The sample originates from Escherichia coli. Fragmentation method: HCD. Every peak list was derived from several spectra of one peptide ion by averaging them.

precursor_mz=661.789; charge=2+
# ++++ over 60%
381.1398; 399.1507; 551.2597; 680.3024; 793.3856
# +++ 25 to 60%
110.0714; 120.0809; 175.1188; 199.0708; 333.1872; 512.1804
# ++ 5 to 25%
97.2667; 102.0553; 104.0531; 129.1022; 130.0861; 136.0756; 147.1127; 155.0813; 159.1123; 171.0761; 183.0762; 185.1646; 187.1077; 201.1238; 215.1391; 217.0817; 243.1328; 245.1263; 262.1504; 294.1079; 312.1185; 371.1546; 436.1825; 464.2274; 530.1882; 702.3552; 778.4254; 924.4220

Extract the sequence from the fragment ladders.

The precursor is at m/z 661.789, its charge is 2+, and its neutral mass is 1321.563 Da.

The y ions, taken from the C-terminus, build up from water plus a proton (19.018):
y1 175.1188: +156.1010 = R
y2 262.1504: +87.0316 = S
y3 333.1872: +71.0368 = A
y4 464.2274: +131.0402 = M
y5 551.2597: +87.0323 = S
y6 680.3024: +129.0427 = E
y7 793.3856: +113.0832 = L/I
y8 924.4220: +131.0364 = M
Gap from the last y ion to MH+: 398.15 = a gap that this step does not resolve

Series: b; read from: N-terminus; start: a proton (1.007):
b 183.0762: +182.0689 = a gap that this step does not resolve
b 312.1185: +129.0423 = E
b 399.1507: +87.0322 = S
b 530.1882: +131.0375 = M

That gives [182.0689]ESMLESMASR; these steps do not settle the rest. L = Leu or Ile.

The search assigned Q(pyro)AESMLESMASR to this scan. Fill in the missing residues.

- Q(pyro)A: calculated 182.069, observed 182.0689
The peptide's calculated mass is 1321.564 Da.

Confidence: secure, 99%
Fragment assignments: y1 (175.1188) | y2 (262.1504) | y3 (333.1872) | y4 (464.2274) | y5 (551.2597) | y6 (680.3024) | y7 (793.3856) | y8 (924.4220) | b2 (183.0762) | b3 (312.1185) | b4 (399.1507) | b5 (530.1882) | y2-NH3 (245.1263) | b3-H2O (294.1079) | b4-H2O (381.1398) | b5-H2O (512.1804) | a2 (155.0813) | a4 (371.1546) | ES-H2O internal (199.0708) | LE-CO internal (215.1391) | ES internal (217.0817) | LE internal (243.1328) | immonium E (102.0553) | immonium M (104.0531)